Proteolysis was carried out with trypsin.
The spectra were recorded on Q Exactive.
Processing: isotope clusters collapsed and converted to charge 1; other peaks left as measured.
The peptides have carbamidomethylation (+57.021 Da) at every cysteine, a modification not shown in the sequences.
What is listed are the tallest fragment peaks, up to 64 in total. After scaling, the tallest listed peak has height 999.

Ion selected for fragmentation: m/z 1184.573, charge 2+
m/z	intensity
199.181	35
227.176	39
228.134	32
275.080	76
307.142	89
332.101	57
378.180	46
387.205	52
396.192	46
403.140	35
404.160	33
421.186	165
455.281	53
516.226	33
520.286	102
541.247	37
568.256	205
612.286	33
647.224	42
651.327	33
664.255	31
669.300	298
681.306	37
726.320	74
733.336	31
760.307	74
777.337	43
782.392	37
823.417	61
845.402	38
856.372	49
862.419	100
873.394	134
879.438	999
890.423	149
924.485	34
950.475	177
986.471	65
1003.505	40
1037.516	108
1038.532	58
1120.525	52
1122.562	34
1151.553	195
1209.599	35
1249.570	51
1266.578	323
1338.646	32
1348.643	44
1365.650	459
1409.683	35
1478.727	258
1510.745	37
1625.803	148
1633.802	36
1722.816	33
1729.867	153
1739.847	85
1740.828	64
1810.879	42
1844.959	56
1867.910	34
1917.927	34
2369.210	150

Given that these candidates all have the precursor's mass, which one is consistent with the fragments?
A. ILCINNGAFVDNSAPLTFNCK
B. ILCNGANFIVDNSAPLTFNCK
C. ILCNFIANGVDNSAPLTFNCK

Answer: B

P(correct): 0.99
Matched peaks: a2 at 199.18; b2 at 227.18; int CN at 275.08; y2 at 307.14; int CNG at 332.10; b3 at 387.21; int CNGA at 403.14; y3-NH3 at 404.16; y3 at 421.19; b5-NH3 at 541.25; y4 at 568.26; b6-NH3 at 612.29; y5 at 669.30; b7-NH3 at 726.32; int PLTFNC at 733.34; y6 at 782.39; y7-NH3 at 862.42; b8-NH3 at 873.39; y7 at 879.44; b8 at 890.42; y8 at 950.48; b9-NH3 at 986.47; b9 at 1003.51; y9 at 1037.52; y10 at 1151.55; y11 at 1266.58; y12 at 1365.65; y13 at 1478.73; y14 at 1625.80; y15-NH3 at 1722.82; y15 at 1739.85; y16 at 1810.88; y17 at 1867.91